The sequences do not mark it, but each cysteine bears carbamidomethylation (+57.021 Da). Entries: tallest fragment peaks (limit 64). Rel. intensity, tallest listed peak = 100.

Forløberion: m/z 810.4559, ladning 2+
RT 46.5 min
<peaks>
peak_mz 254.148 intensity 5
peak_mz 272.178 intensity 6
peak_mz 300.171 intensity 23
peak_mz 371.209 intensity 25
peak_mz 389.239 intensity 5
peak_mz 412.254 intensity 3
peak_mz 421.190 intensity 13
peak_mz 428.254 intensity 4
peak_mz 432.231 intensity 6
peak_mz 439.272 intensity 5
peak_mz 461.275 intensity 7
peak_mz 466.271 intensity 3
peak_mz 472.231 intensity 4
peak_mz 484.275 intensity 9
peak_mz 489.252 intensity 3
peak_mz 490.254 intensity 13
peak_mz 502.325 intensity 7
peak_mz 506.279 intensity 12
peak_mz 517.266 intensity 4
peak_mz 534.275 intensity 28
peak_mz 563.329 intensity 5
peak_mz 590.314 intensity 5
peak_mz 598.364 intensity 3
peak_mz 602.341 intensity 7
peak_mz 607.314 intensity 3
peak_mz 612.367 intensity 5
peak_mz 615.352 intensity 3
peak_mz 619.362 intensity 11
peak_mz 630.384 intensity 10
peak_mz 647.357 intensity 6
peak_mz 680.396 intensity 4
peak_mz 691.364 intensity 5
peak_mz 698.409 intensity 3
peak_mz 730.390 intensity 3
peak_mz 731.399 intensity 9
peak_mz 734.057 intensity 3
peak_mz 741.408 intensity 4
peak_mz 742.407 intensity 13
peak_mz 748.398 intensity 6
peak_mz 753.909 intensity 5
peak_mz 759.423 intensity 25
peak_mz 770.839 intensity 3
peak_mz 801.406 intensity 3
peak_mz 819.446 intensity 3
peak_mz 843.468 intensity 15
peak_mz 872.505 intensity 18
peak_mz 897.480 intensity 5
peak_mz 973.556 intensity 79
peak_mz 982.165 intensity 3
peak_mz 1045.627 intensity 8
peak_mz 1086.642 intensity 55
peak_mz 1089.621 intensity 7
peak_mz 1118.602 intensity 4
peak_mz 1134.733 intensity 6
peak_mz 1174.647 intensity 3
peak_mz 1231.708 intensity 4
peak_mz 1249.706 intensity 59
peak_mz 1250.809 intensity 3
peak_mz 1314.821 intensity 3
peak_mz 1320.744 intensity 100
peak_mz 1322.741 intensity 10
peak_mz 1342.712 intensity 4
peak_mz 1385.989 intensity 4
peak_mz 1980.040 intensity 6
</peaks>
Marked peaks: y11 (1320.744) | y8 (973.556) | y10 (1249.706) | y9 (1086.642) | b4 (534.275) | b3 (371.209) | y6 (759.423) | b2 (300.171) | y7 (872.505) | b7-H2O (843.468) | int. WAY (421.190) | y6-NH3 (742.407) | a4 (506.279) | a5 (619.362) | y5 (630.384) | int. IEQL (484.275) | y4 (502.325) | b5 (647.357) | a2 (272.178) | b6 (748.398) | y3 (389.239) | y5-H2O (612.367) | y12²⁺ (753.909) | y10-H2O (1231.708) | y6-H2O (741.408) | b9 (1118.602) | b6-H2O (730.390)
Call: LWAYLTIEQLLEK 99%
PTMs: none
Molecular formula: C78H122N16O21
Share of listed intensity explained: 76%
Cleavages seen: 10 of 12
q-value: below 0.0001
Taxon: Homo sapiens
Measured neutral mass: 1618.897 Da
Residues whose order the peaks leave open: L11-K13

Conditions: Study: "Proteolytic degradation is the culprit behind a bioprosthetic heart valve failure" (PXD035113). The sample material stems from Homo sapiens. The peptides come from proteins digested with trypsin. Measured on maXis.